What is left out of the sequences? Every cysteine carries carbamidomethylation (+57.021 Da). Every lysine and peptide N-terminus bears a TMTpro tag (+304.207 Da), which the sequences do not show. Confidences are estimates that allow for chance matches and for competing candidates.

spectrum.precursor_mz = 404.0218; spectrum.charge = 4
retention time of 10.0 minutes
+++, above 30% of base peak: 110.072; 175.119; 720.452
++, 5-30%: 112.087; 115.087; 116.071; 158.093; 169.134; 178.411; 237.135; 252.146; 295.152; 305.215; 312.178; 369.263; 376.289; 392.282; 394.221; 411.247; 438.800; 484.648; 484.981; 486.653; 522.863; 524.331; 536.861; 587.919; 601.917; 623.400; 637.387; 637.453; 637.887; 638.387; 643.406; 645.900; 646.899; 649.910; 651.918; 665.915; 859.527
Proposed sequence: KRPVIVHR
Match confidence: 0.99
Runners-up: none
Elemental formula: C61[13C]14H131N19[15N]4O15
Theoretical neutral mass: 1612.0546 Da
Mass error: +2.2 ppm
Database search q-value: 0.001
Precursor neutral mass: 1612.058 Da
Order not fixed by the main ion series: none
Peak annotations: immonium H = 110.072, immonium R-17 = 112.087, y1-17 = 158.093, y1 = 175.119, internal VH = 237.135, y2-17 = 295.152, intact tag = 305.215, y2 = 312.178, b1(2+) = 369.263, y3-17 = 394.221, y3 = 411.247, b2-17(2+) = 438.800, y4 = 524.331, b4-17(2+) = 536.861, b5(2+) = 601.917, y5 = 623.400, y6 = 720.452, y7-17 = 859.527

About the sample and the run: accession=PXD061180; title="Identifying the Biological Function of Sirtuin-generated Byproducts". Organism(s): Homo sapiens. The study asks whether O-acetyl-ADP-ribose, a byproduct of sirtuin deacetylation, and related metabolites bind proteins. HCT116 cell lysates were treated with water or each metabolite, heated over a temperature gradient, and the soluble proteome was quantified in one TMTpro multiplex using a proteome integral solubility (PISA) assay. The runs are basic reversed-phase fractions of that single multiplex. Experimental condition: strain: HCT116; material: cell lysate; extract: soluble fraction after 48-58 °C heat gradient; multiplexed treatments: water control, O-acetyl-ADP-ribose, ADP-ribose, nicotinamide, NAD, AMP (1 mM each). Cleavage enzyme: trypsin. The fragmentation method was HCD, and the measurements were made on Orbitrap Fusion Lumos.